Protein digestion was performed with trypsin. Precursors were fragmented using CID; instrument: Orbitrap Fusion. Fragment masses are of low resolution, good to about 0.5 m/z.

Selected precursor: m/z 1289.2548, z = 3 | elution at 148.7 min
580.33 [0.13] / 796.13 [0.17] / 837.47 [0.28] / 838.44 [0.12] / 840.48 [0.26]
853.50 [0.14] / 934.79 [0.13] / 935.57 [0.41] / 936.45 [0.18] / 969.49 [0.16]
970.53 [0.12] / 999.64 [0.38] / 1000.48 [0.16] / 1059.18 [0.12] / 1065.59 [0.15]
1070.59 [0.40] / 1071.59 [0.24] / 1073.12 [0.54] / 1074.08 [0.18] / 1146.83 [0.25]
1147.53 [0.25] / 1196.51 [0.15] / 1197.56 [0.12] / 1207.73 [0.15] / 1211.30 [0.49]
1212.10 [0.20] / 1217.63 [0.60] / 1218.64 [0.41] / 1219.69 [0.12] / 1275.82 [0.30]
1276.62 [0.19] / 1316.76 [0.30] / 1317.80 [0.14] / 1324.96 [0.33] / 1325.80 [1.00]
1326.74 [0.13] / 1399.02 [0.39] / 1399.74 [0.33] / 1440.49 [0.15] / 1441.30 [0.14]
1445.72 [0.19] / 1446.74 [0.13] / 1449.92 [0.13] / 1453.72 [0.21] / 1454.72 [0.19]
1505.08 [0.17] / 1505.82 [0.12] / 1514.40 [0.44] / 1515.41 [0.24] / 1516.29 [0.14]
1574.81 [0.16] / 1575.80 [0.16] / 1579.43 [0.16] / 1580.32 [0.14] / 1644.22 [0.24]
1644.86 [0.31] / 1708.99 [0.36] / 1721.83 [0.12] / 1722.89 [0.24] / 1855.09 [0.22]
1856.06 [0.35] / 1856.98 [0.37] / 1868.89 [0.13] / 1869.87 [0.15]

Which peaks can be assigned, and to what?
y_2 (580.33), y_4 (840.48), y_5 (969.49), y_6 (1070.59), y_7 (1217.63), y_8 (1316.76), y_9 (1445.72), y_10 (1574.81), y_11 (1721.83), b_5 (837.47), b_7 (1065.59), b_8 (1196.51), b_10 (1453.72), b_11^2+ (796.13), b_15^2+ (1073.12), b_16^2+ (1146.83), b_17^2+ (1211.30), b_18^2+ (1275.82), b_19^2+ (1324.96), b_20^2+ (1399.02), b_23^2+ (1579.43), y_13^2+ or b_14^2+ (999.64), b_13 or y_12 (1868.89), b_5 13C (838.44), y_5 13C (970.53), y_6 13C (1071.59), b_8 13C (1197.56), y_7 13C (1218.64), y_8 13C (1317.80), y_9 13C (1446.74), b_10 13C (1454.72), y_10 13C (1575.80)

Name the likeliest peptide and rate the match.
[+304.2071]-C[+57.0215]AVSDVEMQEHYDEFFEEVFTEMEEK[+304.2071]
Confidence: 99%

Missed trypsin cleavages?
No.

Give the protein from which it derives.
Splicing factor U2AF 35 kDa subunit (U2AF1, Q01081), residues 67 to 92.